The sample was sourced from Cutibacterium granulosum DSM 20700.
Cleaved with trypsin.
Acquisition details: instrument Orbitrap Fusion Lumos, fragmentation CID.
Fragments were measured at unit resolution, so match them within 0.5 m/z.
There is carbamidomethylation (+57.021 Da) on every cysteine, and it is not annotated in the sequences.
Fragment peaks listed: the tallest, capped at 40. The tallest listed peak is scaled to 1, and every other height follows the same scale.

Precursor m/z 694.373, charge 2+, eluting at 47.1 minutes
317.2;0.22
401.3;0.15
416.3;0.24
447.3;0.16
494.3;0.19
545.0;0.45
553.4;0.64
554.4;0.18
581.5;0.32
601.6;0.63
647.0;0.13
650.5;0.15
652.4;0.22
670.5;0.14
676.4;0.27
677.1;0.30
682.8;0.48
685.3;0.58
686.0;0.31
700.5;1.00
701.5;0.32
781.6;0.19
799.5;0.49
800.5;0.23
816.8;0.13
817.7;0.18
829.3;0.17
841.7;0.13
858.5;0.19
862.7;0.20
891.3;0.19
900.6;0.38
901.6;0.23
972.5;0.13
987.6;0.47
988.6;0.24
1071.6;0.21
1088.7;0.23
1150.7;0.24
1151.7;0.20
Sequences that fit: {"GELTSTVFHVAAR": "99%"}
Modifications: none; Calculated mass: 1386.7256 Da; Matched intensity: 64%; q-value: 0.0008; Precursor neutral mass: 1386.731 Da; Residues the ladder does not order: G1-E2, A11-R13
Fragment annotation: 317.2 (y(3)) | 416.3 (y(4)) | 553.4 (y(5)) | 700.5 (y(6)) | 799.5 (y(7)) | 900.6 (y(8)) | 987.6 (y(9)) | 494.3 (y(9)++) | 1088.7 (y(10)) | 545.0 (y(10)++) | 601.6 (y(11)++) | 401.3 (b(4)) | 972.5 (b(9)) | 1071.6 (b(10)) | 670.5 (b(7)-H2O) | 685.3 (prec-H2O++) | 554.4 (y(5) 13C) | 701.5 (y(6) 13C) | 800.5 (y(7) 13C) | 901.6 (y(8) 13C) | 988.6 (y(9) 13C)